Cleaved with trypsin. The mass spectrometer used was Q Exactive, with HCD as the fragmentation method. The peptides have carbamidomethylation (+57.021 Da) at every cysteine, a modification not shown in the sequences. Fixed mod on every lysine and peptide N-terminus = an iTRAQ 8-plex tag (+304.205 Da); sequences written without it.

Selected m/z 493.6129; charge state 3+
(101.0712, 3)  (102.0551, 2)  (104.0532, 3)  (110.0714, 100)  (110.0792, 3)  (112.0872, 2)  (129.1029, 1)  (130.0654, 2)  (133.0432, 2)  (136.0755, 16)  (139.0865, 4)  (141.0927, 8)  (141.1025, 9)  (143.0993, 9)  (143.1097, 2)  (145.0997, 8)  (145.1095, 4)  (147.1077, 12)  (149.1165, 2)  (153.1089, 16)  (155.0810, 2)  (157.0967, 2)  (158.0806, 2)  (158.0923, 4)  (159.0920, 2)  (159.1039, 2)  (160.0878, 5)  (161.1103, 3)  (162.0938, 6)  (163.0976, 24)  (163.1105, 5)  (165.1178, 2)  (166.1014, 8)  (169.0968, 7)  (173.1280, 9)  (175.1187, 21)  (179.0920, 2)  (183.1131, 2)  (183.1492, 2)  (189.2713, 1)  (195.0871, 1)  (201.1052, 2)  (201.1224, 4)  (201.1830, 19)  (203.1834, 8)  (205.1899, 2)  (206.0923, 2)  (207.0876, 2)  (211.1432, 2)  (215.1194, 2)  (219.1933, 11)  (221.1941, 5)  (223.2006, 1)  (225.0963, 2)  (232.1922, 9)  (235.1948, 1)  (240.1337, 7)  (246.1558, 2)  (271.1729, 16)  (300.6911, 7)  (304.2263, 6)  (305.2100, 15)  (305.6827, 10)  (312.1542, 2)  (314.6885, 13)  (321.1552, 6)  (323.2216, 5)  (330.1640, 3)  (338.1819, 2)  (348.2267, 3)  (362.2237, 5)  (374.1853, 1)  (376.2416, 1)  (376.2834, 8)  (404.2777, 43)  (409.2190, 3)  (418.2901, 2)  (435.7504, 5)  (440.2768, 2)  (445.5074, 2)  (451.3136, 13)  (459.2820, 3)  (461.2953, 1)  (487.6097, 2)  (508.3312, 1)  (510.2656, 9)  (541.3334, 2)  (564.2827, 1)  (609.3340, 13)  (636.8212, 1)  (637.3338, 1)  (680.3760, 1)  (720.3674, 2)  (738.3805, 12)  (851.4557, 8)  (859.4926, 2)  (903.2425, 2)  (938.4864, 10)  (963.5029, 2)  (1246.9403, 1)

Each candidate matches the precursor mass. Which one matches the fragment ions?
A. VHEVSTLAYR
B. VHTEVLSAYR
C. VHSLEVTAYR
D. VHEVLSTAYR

Candidate C, VHSLEVTAYR.

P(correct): 99%
Peak labels: 102.06 immonium E | 110.07 immonium H | 112.09 immonium R-NH3 | 136.08 immonium Y | 158.09 y1-NH3 | 173.13 internal SL-CO | 175.12 y1 | 183.11 internal SL-H2O | 201.12 internal SL | 207.09 internal HS-H2O | 225.10 internal HS | 271.17 b2++ | 305.21 intact tag | 305.68 b3-H2O++ | 312.15 internal SLE-H2O | 314.69 b3++ | 321.16 y2-NH3 | 330.16 internal SLE | 338.18 y2 | 362.22 b4-H2O++ | 376.28 a1 | 404.28 b1 | 409.22 y3 | 435.75 b5++ | 487.61 parent-H2O+++ | 510.27 y4 | 541.33 b2 | 609.33 y5 | 720.37 y6-H2O | 738.38 y6 | 851.46 y7 | 938.49 y8